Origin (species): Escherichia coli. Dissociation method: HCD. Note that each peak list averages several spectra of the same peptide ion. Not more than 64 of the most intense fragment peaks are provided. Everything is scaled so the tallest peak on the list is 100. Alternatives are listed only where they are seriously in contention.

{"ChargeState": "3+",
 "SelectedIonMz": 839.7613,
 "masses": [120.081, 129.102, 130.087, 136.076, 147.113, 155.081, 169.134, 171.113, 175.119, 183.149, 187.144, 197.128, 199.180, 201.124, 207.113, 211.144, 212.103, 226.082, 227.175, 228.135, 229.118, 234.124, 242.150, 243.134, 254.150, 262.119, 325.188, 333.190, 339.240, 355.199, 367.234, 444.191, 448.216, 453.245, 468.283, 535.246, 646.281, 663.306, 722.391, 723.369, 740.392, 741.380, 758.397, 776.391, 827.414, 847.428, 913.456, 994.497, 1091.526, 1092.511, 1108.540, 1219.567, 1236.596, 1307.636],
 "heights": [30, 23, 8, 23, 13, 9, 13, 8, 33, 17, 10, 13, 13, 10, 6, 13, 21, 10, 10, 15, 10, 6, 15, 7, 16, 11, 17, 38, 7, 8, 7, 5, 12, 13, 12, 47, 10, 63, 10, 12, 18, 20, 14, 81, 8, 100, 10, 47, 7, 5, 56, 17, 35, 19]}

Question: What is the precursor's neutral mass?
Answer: Result 2516.262 Da; calc: (m/z − 1.00728) × 3.

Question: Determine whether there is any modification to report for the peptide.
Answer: No modification to report.

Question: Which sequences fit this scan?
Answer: LGTLTGNTPLNQAQNFALQSDSAR (almost certain)

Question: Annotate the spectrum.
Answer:
immonium F: 120.081
b2: 171.113
y1: 175.119
int PL-28: 183.149
int PL: 211.144
int LN: 228.135
int NF-28: 234.124
int LQ: 242.150
b3-18: 254.150
int NF: 262.119
int PLN: 325.188
y3: 333.190
b4-18: 367.234
y4: 448.216
int PLNQ: 453.245
b5-18: 468.283
y5: 535.246
y6-17: 646.281
y6: 663.306
b8-18: 740.392
b8-17: 741.380
y7: 776.391
y8: 847.428
y9: 994.497
y10: 1108.540
y11-17: 1219.567
y11: 1236.596
y12: 1307.636

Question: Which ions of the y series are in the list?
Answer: y1, y3, y4, y5, y6, y7, y8, y9, y10, y11 and y12.

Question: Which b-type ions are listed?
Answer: b2.

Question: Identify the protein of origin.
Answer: Miniconductance mechanosensitive channel MscM (mscM, P39285), residues 159 to 182.

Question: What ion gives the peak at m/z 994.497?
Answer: It is y9 at m/z 994.497: the last 9 residues (FALQSDSAR), charge 1+.